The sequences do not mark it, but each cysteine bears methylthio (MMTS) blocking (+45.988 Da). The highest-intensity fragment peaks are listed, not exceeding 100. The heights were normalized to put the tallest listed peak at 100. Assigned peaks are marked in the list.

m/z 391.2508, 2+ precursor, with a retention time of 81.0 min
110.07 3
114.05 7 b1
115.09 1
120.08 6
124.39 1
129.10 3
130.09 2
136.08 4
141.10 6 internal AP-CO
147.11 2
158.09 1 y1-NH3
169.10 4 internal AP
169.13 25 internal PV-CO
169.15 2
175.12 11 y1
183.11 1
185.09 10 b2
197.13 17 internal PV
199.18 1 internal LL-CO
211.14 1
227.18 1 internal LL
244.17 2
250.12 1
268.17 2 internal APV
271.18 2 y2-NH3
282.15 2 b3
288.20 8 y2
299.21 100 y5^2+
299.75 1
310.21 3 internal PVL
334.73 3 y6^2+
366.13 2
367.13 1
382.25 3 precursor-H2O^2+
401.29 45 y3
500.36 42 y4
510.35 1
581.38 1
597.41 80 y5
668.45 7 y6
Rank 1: [+42.0106]-AAPVLLR
How sure: 0.99
Chemical formula: C36H64N10O9
Theoretical neutral mass: 780.4858 Da
Matched intensity: 91%
Backbone bonds with an ion: 6 of 6
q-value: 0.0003
Observed mass: 780.487 Da

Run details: The analysed material came from Rattus norvegicus. Recorded for this sample: strain: BXH6 recombinant inbred; material: liver; genotype: wild type. The proteins underwent trypsin digestion. Instrument used: Orbitrap Exploris 480. Fragmentation used: HCD.